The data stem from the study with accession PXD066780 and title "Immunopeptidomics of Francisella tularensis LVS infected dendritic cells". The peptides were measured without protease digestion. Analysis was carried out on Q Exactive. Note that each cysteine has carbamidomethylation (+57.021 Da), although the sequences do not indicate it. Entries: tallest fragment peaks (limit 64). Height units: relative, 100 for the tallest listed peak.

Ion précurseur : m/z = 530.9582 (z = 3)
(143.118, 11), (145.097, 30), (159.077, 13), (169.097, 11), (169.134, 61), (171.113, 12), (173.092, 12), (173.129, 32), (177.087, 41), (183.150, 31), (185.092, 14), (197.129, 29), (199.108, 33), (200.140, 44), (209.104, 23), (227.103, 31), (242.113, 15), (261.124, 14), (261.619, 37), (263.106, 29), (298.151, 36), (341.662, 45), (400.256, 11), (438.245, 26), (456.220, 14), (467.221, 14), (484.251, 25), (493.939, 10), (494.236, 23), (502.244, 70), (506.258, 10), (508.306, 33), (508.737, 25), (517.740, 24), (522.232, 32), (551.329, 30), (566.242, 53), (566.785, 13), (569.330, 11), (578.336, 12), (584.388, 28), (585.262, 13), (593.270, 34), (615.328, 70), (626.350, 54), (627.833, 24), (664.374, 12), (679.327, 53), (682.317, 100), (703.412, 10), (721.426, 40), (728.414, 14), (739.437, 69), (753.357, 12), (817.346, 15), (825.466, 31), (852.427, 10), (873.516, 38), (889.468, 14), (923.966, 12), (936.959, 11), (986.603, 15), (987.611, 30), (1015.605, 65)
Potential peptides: {"GIKTPEIVAPESAHAA": "highly likely"}
Elemental formula: C70H115N19O23 | Theoretical neutral mass: 1589.8413 Da | Share of listed intensity explained: 27% | Bond coverage: 9 of 15 | Stretches of unproven order: G1-I2, K3-T4, P5-E6, S12-A13, H14-A16
Annotation: 143.118: a2, 171.113: b2, 298.151: y3, 341.662: y7++, 400.256: b4, 456.220: y5, 522.232: PESAH internal, 585.262: y6, 593.270: PESAHA internal, 626.350: b6, 682.317: y7, 721.426: b7-H2O, 739.437: b7, 753.357: y8, 852.427: y9